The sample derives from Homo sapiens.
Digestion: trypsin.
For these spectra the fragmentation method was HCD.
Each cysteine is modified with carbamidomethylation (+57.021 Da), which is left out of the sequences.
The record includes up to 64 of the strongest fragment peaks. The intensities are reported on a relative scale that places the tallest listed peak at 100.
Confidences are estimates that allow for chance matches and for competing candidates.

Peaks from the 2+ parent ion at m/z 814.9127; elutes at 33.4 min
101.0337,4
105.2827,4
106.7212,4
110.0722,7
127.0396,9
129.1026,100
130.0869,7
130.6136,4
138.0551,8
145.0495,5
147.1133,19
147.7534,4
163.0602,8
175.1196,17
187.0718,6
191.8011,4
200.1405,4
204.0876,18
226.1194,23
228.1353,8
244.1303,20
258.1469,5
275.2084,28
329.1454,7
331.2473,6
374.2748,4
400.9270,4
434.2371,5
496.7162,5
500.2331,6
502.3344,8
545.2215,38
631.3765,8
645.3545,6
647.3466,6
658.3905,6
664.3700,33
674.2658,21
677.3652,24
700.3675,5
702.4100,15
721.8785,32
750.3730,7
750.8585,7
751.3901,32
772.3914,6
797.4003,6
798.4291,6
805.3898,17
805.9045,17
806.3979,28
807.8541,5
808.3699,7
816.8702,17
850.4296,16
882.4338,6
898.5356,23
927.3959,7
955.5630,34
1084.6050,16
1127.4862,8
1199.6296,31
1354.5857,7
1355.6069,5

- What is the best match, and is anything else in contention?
  GEDKDEGPVAEQVKK
Certainty: 0.99

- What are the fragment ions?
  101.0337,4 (none)
105.2827,4 (none)
106.7212,4 (none)
110.0722,7 (none)
127.0396,9 (none)
129.1026,100 (y1-H2O)
130.0869,7 (y1-NH3)
130.6136,4 (none)
138.0551,8 (none)
145.0495,5 (none)
147.1133,19 (y1)
147.7534,4 (none)
163.0602,8 (none)
175.1196,17 (none)
187.0718,6 (b2)
191.8011,4 (none)
200.1405,4 (internal QV-CO)
204.0876,18 (none)
226.1194,23 (none)
228.1353,8 (internal QV)
244.1303,20 (internal DK)
258.1469,5 (none)
275.2084,28 (y2)
329.1454,7 (internal AEQ)
331.2473,6 (none)
374.2748,4 (y3)
400.9270,4 (none)
434.2371,5 (none)
496.7162,5 (none)
500.2331,6 (none)
502.3344,8 (y4)
545.2215,38 (b5)
631.3765,8 (y5)
645.3545,6 (none)
647.3466,6 (none)
658.3905,6 (none)
664.3700,33 (y12^2+)
674.2658,21 (b6)
677.3652,24 (none)
700.3675,5 (none)
702.4100,15 (y6)
721.8785,32 (y13^2+)
750.3730,7 (none)
750.8585,7 (none)
751.3901,32 (none)
772.3914,6 (none)
797.4003,6 (none)
798.4291,6 (none)
805.3898,17 (none)
805.9045,17 (precursor-H2O^2+)
806.3979,28 (precursor-NH3^2+)
807.8541,5 (none)
808.3699,7 (none)
816.8702,17 (none)
850.4296,16 (none)
882.4338,6 (none)
898.5356,23 (y8)
927.3959,7 (b9)
955.5630,34 (y9)
1084.6050,16 (y10)
1127.4862,8 (b11)
1199.6296,31 (y11)
1354.5857,7 (none)
1355.6069,5 (none)

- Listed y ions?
  y1, y2, y3, y4, y5, y6, y8, y9, y10, y11, y12 and y13.

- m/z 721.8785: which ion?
  Peak m/z 721.8785 -> y13^2+: the last 13 residues (DKDEGPVAEQVKK), charge 2+.

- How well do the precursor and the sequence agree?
  The calculated m/z equals 814.9099; accordingly, the error equals +3.4 ppm.